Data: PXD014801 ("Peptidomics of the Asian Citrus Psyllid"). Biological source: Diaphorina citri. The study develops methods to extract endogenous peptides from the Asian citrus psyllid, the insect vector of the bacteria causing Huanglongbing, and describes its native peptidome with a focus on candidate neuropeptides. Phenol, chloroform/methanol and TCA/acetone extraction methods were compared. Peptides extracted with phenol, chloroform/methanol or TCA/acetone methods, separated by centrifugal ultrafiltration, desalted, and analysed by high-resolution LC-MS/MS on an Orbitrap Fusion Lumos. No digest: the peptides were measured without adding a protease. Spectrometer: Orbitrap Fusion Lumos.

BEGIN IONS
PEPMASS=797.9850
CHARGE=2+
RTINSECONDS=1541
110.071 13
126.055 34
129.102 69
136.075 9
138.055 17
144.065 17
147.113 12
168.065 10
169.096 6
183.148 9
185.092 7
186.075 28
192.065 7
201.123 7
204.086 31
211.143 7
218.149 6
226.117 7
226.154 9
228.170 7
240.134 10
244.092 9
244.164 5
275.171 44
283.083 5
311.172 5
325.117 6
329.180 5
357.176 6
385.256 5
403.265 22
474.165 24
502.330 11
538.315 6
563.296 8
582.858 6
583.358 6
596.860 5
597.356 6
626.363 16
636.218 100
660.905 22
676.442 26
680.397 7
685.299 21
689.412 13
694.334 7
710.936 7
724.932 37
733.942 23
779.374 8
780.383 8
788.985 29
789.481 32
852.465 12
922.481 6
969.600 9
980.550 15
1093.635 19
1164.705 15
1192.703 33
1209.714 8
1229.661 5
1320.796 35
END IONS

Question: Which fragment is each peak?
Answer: y1-H2O at 129.102, y1 at 147.113, y2-NH3 at 201.123, y2 at 218.149, internal VK at 228.170, b3 at 244.092, y3 at 275.171, a4 at 329.180, b4 at 357.176, y4-H2O at 385.256, y4 at 403.265, y5 at 502.330, b10-H2O(2+) at 538.315, b11(2+) at 596.860, b11(2+) 13C at 597.356, b6 at 626.363, b12(2+) at 660.905, y12(2+) at 676.442, b13(2+) at 689.412, b14(2+) at 724.932, precursor-H2O(2+) at 788.985, precursor-NH3(2+) at 789.481, b8 at 852.465, y9 at 969.600, b9 at 980.550, b10 at 1093.635, a11 at 1164.705, b11 at 1192.703, b12 at 1320.796

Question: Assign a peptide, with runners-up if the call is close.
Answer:
#1 AGDLLRPEKIVKGAK (very strong, 99%)